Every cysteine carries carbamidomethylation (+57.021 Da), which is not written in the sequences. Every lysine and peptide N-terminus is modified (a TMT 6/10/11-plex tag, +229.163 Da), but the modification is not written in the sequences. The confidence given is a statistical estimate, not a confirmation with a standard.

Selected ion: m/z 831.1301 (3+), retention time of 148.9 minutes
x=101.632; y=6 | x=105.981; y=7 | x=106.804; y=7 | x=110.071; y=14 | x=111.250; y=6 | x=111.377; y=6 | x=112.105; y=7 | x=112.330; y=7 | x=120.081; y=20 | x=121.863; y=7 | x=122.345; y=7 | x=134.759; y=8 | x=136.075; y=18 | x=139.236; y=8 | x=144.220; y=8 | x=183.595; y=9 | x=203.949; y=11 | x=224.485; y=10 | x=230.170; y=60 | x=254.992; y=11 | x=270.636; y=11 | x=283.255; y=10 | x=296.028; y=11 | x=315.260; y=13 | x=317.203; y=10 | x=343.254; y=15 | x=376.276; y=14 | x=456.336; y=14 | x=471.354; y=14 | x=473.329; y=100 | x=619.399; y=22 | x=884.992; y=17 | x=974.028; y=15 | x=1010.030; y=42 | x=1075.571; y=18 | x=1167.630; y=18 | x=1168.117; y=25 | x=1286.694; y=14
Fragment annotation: 120.081 -> immonium F | 136.075 -> immonium Y | 230.170 -> tag ion | 315.260 -> a1 | 343.254 -> b1 | 376.276 -> y1 | 456.336 -> b2 | 473.329 -> y2 | 619.399 -> b3 | 1010.030 -> b12^2+ | 1286.694 -> b8
Ranked matches:
- ILYLFYEDMKEDPK 90%
Modified residues: only the fixed ones | Molecular formula: C109[13C]12H186N19[15N]3O31S | Error: -0.2 ppm | Bond coverage: 6 of 13 | Order not shown by the fragments: L4-D8, M9-D12

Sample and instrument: Sample from Felis catus. Conditions of this sample: material: kidney medulla. Digestion enzyme: trypsin. Acquisition was done on Orbitrap Fusion Lumos.